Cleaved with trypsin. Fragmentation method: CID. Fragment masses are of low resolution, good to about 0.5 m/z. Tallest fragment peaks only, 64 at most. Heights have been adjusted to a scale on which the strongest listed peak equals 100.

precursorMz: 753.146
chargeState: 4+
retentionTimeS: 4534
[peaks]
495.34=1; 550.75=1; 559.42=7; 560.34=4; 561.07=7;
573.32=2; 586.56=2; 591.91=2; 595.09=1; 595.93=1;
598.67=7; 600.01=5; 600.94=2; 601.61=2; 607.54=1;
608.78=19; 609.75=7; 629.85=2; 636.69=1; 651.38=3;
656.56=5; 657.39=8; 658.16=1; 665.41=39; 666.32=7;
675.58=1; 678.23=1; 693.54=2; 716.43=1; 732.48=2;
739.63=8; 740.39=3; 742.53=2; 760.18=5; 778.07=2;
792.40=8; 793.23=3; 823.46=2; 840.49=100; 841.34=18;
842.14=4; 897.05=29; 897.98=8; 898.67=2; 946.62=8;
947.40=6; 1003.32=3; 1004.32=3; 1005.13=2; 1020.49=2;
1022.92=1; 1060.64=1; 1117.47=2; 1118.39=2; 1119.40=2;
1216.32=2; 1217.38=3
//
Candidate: HIADLAGNPDLVLPVPAFNVIN[Deamidated]GGSHAGNK at M+1
Confidence: favoured, 75%
Other contenders: HIADLAGNPDLVLPVPAFNVINGGSHAGN[Deamidated]K at M+1 (outside chance, 15%)
Assigned peaks (first sequence):
b12 2+ 608.78
b13 2+ 665.41
y15 2+ 742.53
y17 2+ 840.49
y18 2+ 897.05
y19 2+ 946.62
b12 1216.32